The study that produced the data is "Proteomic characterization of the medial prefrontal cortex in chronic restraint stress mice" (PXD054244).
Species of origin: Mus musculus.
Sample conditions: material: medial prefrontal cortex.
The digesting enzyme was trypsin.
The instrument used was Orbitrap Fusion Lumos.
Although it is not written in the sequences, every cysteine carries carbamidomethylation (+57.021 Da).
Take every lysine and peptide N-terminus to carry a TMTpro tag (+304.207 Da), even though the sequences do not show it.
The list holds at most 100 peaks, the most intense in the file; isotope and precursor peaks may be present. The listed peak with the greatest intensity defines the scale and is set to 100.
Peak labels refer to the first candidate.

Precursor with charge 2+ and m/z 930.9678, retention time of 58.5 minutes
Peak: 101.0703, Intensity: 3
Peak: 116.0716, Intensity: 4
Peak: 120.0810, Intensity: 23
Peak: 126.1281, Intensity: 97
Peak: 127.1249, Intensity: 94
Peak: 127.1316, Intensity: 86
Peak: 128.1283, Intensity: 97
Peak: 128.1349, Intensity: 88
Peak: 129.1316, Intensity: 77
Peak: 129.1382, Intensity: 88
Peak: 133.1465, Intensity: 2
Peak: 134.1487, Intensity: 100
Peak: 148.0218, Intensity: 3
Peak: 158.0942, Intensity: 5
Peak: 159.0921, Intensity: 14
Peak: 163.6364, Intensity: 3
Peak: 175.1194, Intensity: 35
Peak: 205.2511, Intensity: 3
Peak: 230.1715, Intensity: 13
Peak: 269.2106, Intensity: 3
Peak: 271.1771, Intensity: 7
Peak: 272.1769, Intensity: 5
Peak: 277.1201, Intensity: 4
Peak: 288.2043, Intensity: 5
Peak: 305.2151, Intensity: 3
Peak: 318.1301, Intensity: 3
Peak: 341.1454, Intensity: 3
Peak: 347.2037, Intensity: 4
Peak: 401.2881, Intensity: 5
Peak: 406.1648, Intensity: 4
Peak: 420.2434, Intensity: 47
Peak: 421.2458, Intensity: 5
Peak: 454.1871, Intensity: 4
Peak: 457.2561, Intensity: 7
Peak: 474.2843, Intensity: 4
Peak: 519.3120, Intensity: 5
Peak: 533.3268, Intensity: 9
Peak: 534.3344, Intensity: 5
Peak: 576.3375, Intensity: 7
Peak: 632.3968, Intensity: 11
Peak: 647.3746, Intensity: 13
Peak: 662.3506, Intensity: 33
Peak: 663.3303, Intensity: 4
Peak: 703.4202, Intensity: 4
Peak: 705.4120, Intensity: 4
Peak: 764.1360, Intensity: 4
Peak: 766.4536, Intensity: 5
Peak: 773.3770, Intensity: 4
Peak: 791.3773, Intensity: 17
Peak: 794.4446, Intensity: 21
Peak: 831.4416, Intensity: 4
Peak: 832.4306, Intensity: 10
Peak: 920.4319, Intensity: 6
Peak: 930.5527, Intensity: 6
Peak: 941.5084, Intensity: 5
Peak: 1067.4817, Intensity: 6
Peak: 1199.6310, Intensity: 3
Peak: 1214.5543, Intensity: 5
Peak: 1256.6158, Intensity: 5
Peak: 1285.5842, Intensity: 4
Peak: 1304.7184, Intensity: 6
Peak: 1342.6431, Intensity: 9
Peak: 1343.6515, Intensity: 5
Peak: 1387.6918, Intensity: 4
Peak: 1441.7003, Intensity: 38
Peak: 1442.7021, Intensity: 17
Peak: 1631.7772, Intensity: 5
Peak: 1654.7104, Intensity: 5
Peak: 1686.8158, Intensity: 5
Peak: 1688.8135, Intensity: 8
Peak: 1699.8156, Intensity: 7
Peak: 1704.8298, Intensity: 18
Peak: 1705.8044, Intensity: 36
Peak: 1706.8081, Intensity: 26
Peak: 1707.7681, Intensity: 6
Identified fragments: 175.1194 is y1 +R; 288.2043 is y2 +L; 474.2843 is y3 +W; 662.3506 is y5 +GM; 791.3773 is y6 +E; 920.4319 is y7 +E; 1067.4817 is y8 +F; 1214.5543 is y9 +F; 1285.5842 is y10 +A; 1342.6431 is y11 +G; 1441.7003 is y12 +V; 420.2434 is b1 +D; 519.3120 is b2 +V; 576.3375 is b3 +G; 647.3746 is b4 +A; 794.4446 is b5 +F; 941.5084 is b6 +F; 1256.6158 is b9 +EEG; 1686.8158 is b12 +MWL; 158.0942 is y1-17; 271.1771 is y2-17; 457.2561 is y3-17; 773.3770 is y6-18; 277.1201 is int(FE); 318.1301 is int(MW); 406.1648 is int(FEE); 120.0810 is immonium F; 159.0921 is immonium W; 305.2151 is intact tag; 126.1281 is reporter ion; 127.1249 is reporter ion; 127.1316 is reporter ion; 128.1283 is reporter ion; 128.1349 is reporter ion; 129.1316 is reporter ion; 129.1382 is reporter ion; 133.1465 is reporter ion; 134.1487 is reporter ion; 421.2458 is b1 iso1; 1343.6515 is y11 iso1; 1442.7021 is y12 iso1
Assignment: DVGAFFEEGMWLR
Estimated confidence: 99%
Modified residues: only the fixed ones | Calculated mass: 1859.9201 Da | Precursor error: +0.5 ppm | Share of listed intensity explained: 82% | Cleavages seen: 12 of 12 | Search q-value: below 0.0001 | Taxon: Mus musculus | Observed mass: 1859.921 Da